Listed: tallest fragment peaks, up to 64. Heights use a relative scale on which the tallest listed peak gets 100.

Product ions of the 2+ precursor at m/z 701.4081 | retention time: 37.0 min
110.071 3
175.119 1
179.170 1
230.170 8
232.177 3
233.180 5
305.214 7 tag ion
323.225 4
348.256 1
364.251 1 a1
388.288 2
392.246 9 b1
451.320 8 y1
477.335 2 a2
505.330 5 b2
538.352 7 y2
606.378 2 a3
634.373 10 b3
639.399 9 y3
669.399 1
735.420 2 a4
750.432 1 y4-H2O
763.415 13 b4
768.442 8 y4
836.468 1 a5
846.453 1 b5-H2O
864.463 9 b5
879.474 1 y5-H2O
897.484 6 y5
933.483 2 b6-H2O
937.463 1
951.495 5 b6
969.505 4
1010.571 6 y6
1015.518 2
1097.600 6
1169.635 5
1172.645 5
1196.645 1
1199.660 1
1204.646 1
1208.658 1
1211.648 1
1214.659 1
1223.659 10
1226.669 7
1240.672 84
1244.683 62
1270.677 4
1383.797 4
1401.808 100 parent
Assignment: [+304.2071]-SLEETSK[+304.2071]
Match probability: 99%
Modifications: a TMTpro tag on the N-terminus and a TMTpro tag on K7; Formula: C48[13C]14H106N10[15N]4O21; Explained intensity: 48%; Backbone bonds with an ion: 6 of 6; Order not shown by the fragments: none

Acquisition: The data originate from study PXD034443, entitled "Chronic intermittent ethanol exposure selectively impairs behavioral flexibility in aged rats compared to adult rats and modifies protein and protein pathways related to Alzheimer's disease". The sample originates from Rattus norvegicus. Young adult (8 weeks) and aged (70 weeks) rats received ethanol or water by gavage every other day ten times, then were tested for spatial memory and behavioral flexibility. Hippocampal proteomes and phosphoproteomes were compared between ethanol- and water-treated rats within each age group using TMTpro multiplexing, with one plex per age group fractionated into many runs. Conditions of this sample: material: hippocampus; time: aged (70 weeks old at start); tmt mix: ethanol gavage and water gavage rats; fraction: 21. Protease used: trypsin. What were the spectra measured on? Q Exactive HF.